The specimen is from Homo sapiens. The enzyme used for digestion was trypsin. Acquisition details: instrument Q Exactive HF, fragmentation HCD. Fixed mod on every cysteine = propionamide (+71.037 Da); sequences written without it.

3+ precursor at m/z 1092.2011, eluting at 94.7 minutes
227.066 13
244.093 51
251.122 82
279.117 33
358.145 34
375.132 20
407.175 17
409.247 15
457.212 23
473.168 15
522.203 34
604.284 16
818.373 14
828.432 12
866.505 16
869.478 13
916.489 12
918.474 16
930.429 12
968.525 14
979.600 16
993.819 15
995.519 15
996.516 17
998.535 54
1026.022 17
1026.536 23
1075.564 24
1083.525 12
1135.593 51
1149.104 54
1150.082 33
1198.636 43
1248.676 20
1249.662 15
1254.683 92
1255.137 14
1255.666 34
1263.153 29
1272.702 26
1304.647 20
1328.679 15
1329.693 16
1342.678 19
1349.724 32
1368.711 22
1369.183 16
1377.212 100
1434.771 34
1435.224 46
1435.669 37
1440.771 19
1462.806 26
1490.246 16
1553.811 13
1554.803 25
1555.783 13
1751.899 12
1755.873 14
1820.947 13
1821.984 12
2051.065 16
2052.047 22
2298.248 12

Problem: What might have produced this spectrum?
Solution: FMQDPMEVFVDDETKLTLHGLQQYYVK (99%)

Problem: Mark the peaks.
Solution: 409.247 is y3 | 828.432 is y6 | 998.535 is y8 | 1135.593 is y9 | 1248.676 is y10 | 1349.724 is y11 | 1462.806 is y12 | 968.525 is y16++ | 2051.065 is y17 | 1026.022 is y17++ | 1075.564 is y18++ | 1149.104 is y19++ | 1198.636 is y20++ | 1263.153 is y21++ | 1328.679 is y22++ | 1377.212 is y23++ | 279.117 is b2 | 407.175 is b3 | 522.203 is b4 | 1490.246 is y25-NH3++ | 251.122 is a2 | 244.093 is internal QD | 358.145 is internal PME | 375.132 is internal MQD | 457.212 is internal PMEV | 604.284 is internal PMEVF

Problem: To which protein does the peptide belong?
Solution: ATP-dependent RNA helicase DDX39A (DDX39A, O00148), residues 241 to 267.

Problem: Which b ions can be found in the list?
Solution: b2, b3 and b4.